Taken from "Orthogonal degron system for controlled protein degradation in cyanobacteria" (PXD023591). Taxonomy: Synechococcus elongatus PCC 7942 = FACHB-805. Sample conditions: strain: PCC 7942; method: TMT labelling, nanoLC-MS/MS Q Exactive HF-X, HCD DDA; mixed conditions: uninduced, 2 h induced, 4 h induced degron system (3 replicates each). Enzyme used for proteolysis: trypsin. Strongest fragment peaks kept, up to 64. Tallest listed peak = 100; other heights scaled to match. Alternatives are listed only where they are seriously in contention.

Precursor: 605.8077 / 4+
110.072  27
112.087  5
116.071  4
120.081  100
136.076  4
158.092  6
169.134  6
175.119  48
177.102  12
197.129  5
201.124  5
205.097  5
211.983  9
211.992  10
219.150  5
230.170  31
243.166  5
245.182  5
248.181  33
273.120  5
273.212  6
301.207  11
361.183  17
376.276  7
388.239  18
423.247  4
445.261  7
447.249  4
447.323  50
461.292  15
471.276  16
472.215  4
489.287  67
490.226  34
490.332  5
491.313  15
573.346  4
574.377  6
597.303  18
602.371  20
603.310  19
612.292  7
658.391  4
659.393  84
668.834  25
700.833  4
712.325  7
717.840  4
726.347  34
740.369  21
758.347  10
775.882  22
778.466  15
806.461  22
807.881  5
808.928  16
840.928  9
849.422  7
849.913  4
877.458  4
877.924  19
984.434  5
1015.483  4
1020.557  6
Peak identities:
  175.119 y1 +R
  361.183 y3 +AD
  490.226 y4 +E
  603.310 y5 +I
  740.369 y6 +H
  984.434 y8 +ED
  700.833 y11++ +LM(ox)R
  758.347 y12++ +D
  807.881 y13++ +V
  301.207 b1 +(tmt)-A
  388.239 b2 +S
  489.287 b3 +T
  602.371 b4 +L
  659.393 b5 +G
  806.461 b6 +F
  1020.557 b8 +VD
  840.928 b13++
  158.092 y1-NH3
  273.120 y2-NH3
  472.215 y4-H2O
  668.834 y11-CH4SO++
  726.347 y12-CH4SO++
  775.882 y13-CH4SO++
  471.276 b3-H2O
  273.212 a1
  461.292 a3
  574.377 a4
  778.466 a6
  177.102 GF-CO internal
  205.097 GF internal
  110.072 imm H
  112.087 imm R-NH3
  120.081 imm F
  230.170 whole tag
Likeliest peptide: (tmt)-ASTLGFVDLM(ox)REDHIEADR [confident]
Elemental formula: C100[13C]4H167N28[15N]O35S
Calculated mass: 2419.2005 Da
Mass error: +0.5 ppm
Intensity explained: 72%
Organism: Synechococcus elongatus
Order taken from the database: L9-R11, E12-D13, A17-D18